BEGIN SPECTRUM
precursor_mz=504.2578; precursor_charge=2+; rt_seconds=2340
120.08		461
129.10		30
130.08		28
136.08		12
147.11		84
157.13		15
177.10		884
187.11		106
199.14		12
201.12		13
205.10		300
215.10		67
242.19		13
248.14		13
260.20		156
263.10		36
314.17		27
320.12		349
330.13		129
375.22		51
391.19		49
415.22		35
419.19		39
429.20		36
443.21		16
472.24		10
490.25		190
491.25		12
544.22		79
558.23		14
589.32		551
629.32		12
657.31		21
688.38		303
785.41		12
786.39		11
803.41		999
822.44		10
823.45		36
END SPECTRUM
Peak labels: y1 (147.11) | y2 (260.20) | y3 (375.22) | y4 (490.25) | y5 (589.32) | y6 (688.38) | y7 (803.41) | b2 (205.10) | b3 (320.12) | b4 (419.19) | y1-H2O (129.10) | y1-NH3 (130.08) | y2-H2O (242.19) | y4-H2O (472.24) | y7-H2O (785.41) | a2 (177.10) | a4 (391.19) | int. DV-CO (187.11) | int. VV (199.14) | int. DV (215.10) | int. FD (263.10) | int. DVV (314.17) | int. VDD (330.13) | int. DVVD (429.20) | int. VDDI (443.21) | imm(F) (120.08)
Call: GFDVVDDIK
Match confidence: 0.99
Modified residues: none
Elemental formula: C45H70N10O16
Bond coverage: 7 of 8
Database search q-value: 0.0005
Precursor neutral mass: 1006.501 Da
Residues the ladder does not order: G1-F2

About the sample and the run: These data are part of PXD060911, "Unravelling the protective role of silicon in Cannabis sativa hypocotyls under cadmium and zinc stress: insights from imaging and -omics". Sample from Cannabis sativa. About 50 mg hypocotyl lysed (PreOmics iST), homogenized, sequentially extracted into 3 cell wall protein fractions, Bradford quantified, 50 µg digested (iST); nanoLC (Eksigent NanoLC-425) coupled to TripleTOF 6600+. Conditions of this sample: material: hypocotyl; treatment: cadmium + silicon. The protein sample was treated with trypsin for digestion. Setup: TripleTOF 6600, CID.